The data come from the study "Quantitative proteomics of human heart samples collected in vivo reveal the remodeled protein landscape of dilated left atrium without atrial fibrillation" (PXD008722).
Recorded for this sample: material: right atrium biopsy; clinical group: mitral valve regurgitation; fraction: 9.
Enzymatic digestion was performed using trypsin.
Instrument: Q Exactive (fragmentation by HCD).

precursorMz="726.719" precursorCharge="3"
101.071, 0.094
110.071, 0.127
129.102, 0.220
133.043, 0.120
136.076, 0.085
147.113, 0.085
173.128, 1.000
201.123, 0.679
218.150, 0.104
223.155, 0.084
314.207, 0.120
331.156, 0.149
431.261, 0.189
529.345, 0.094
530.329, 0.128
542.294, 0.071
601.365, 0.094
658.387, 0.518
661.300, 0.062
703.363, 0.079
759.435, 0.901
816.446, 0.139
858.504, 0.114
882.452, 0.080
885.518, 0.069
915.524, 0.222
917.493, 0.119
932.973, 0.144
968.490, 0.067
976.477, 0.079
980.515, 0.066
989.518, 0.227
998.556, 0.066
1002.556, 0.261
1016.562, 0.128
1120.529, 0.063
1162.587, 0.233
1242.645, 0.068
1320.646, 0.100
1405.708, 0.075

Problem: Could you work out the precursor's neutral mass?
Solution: Neutral mass = 3 × (m/z − 1.00728) = 2177.135 Da.

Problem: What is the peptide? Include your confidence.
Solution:
1. TVLTGTKDTVC(+57.02)SGVTGAVNVAK (very strong, 99%)

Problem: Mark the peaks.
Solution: 147.113 [y(1)], 218.150 [y(2)], 431.261 [y(4)], 530.329 [y(5)], 601.365 [y(6)], 658.387 [y(7)], 759.435 [y(8)], 858.504 [y(9)], 915.524 [y(10)], 1002.556 [y(11)], 1162.587 [y(12)], 882.452 [y(18)^2+], 932.973 [y(19)^2+], 989.518 [y(20)^2+], 201.123 [b(2)], 314.207 [b(3)], 816.446 [b(8)], 917.493 [b(9)], 1016.562 [b(10)], 1320.646 [b(13)], 129.102 [y(1)-18], 980.515 [y(20)-18^2+], 998.556 [b(10)-18], 173.128 [a(2)], 133.043 [C(cam) immonium]

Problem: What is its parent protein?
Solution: Perilipin-4 (PLIN4, Q96Q06), residues 922 to 943.